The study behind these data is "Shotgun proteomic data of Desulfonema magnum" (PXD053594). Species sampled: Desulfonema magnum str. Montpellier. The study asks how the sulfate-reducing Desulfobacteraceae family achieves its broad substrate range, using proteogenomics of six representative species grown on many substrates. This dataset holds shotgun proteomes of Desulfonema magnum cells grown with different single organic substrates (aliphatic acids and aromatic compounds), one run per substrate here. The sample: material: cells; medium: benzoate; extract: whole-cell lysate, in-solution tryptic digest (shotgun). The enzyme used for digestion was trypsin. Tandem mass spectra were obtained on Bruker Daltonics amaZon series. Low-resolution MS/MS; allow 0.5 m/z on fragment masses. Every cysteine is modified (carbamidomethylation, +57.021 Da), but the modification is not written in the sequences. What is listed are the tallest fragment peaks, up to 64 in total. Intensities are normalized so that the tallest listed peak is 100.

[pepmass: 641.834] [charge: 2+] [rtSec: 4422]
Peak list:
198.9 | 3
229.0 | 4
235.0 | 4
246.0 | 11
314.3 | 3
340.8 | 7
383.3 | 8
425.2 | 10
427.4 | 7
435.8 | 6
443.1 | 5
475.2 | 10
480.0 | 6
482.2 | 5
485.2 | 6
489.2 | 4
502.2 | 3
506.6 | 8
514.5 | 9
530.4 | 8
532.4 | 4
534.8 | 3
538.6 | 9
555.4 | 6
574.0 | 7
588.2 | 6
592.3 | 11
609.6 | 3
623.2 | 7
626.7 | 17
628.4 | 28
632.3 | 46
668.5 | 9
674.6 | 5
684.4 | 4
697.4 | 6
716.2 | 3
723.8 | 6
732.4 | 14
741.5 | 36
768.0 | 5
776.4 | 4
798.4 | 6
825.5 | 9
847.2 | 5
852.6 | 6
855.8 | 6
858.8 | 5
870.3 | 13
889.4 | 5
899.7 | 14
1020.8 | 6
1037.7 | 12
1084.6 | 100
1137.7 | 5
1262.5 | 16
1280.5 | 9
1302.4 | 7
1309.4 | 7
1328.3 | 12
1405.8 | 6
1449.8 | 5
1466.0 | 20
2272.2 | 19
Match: VVDVELNMHVK - very strong, 99%
Modifications: none | Formula: C56H95N15O17S | Intensity explained: 38% | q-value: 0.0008 | From protein: Electron transfer flavoprotein, subunit beta (BamO, A0A975GRI1) | Protein positions: 10-20 | Species: Desulfonema magnum
Peak identities: y2 246.0 | b3 314.3 | y3 383.3 | y7++ 435.8 | y8++ 485.2 | y4 514.5 | y10++ 592.3 | y5 628.4 | y6 741.5 | y7-H2O 852.6 | y7 870.3 | b9 1037.7 | y9 1084.6